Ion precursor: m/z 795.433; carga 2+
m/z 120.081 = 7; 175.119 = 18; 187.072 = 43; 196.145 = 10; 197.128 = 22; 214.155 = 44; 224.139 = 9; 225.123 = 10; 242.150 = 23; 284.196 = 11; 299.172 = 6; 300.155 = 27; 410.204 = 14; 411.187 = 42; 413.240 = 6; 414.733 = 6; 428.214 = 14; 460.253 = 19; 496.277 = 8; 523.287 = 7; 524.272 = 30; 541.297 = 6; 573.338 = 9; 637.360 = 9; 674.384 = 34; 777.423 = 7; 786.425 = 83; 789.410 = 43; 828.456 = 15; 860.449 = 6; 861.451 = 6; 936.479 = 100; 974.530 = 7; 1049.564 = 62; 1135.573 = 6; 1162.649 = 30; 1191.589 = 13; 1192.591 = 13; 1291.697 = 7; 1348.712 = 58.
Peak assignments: 120.081 -> imm F, 175.119 -> y1, 187.072 -> int GE, 214.155 -> a2, 224.139 -> b2-H2O, 225.123 -> b2-NH3, 242.150 -> b2, 284.196 -> int LGL, 299.172 -> b3, 300.155 -> int LGE, 410.204 -> b4-H2O, 411.187 -> b4-NH3, 413.240 -> int LGEL, 428.214 -> b4, 460.253 -> y4, 523.287 -> b5-H2O, 524.272 -> b5-NH3, 541.297 -> b5, 573.338 -> y5, 637.360 -> b6-NH3, 674.384 -> y6, 786.425 -> precursor-H2O 2+, 789.410 -> y7, 936.479 -> y8, 1049.564 -> y9, 1162.649 -> y10, 1291.697 -> y11, 1348.712 -> y12
Best match: QLGELLFDTLGLDR (confident, 99%)
Modifications: none
Monoisotopic mass: 1588.8461 Da
Intensity explained: 87%
Backbone bonds with an ion: 10 of 13
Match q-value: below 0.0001
Neutral mass: 1588.851 Da
Stretches of unproven order: Q1-L2, G11-D13

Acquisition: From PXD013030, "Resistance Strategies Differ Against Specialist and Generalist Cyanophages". The sample: organism: Synechococcus; treatment: cyanophage infection. Digestion enzyme: trypsin. Measured on Q Exactive (HCD).